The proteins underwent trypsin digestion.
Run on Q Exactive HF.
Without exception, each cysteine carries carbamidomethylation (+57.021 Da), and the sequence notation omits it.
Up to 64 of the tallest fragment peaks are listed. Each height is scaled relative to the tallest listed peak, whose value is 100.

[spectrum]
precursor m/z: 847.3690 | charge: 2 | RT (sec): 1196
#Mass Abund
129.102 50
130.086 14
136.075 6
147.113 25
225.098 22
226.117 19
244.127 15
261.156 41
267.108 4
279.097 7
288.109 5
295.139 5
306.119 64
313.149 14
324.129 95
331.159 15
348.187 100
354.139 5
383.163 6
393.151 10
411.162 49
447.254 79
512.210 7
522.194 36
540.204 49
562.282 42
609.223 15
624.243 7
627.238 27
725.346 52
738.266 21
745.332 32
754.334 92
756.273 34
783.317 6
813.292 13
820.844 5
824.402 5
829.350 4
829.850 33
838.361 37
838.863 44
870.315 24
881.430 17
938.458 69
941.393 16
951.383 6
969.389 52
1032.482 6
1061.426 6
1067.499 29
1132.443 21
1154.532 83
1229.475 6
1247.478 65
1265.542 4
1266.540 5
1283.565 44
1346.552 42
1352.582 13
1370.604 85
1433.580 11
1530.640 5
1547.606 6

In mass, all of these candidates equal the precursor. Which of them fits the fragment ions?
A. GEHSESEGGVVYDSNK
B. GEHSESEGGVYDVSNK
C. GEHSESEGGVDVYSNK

Candidate B: GEHSESEGGVYDVSNK.

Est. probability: 99%
Ions assigned:
y1	147.113
y2	261.156
y3	348.187
y4	447.254
y5	562.282
y6	725.346
y8	881.430
y9	938.458
y10	1067.499
y11	1154.532
y12	1283.565
y13	1370.604
y14 2+	754.334
b3	324.129
b4	411.162
b5	540.204
b6	627.238
b7	756.273
b8	813.292
b9	870.315
b10	969.389
b11	1132.443
b12	1247.478
b12 2+	624.243
b13	1346.552
b14	1433.580
b15	1547.606
y1-H2O	129.102
y1-NH3	130.086
y2-NH3	244.127
y3-NH3	331.159
y12-NH3	1266.540
y13-H2O	1352.582
y14-H2O 2+	745.332
b3-H2O	306.119
b4-H2O	393.151
b5-H2O	522.194
b6-H2O	609.223
b7-H2O	738.266
b10-H2O	951.383
b12-H2O	1229.475
a5	512.210
a10	941.393
p-H2O 2+	838.361
p-NH3 2+	838.863
internal HS	225.098
internal EH	267.108
internal YD	279.097
internal EHS	354.139
immonium Y	136.075